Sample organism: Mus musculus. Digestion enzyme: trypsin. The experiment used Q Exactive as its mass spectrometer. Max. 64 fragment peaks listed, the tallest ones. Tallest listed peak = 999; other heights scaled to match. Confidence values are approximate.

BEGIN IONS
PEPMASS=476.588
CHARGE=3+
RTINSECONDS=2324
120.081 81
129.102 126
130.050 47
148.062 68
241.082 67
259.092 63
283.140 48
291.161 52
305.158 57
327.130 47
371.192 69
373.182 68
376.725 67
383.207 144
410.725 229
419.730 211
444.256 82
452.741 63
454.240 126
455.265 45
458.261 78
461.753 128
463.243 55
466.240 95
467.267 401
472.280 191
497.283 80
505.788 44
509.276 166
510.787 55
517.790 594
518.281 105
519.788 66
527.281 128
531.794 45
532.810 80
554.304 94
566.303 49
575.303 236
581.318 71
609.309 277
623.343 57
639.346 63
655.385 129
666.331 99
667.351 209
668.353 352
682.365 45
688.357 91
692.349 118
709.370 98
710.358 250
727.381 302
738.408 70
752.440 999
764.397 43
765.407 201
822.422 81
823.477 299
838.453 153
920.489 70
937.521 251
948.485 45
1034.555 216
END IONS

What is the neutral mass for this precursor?
By the relation M = (m/z − 1.00728) × 3, M is 1426.742 Da.

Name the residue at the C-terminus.
The residue is glutamate (E).

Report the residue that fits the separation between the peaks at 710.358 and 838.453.
Spacing 128.095 -> lysine (K), residue mass 128.095.

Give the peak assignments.
148.062 is y1, 373.182 is b3, 609.309 is b5, 305.158 is b5(2+), 710.358 is b6, 838.453 is b7, 419.730 is b7(2+), 532.810 is b9(2+), 130.050 is y1-18, 259.092 is y2-18, 454.240 is b4-18, 692.349 is b6-18, 410.725 is b7-18(2+), 467.267 is b8-18(2+), 581.318 is a5, 682.365 is a6

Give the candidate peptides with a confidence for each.
SREVHTKIISEE, 0.99

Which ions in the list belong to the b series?
b3, b5, b6, b7 and b9.

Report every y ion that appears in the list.
y1.

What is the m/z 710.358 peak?
The ion b6 accounts for m/z 710.358: the first 6 residues (SREVHT), charge 1+.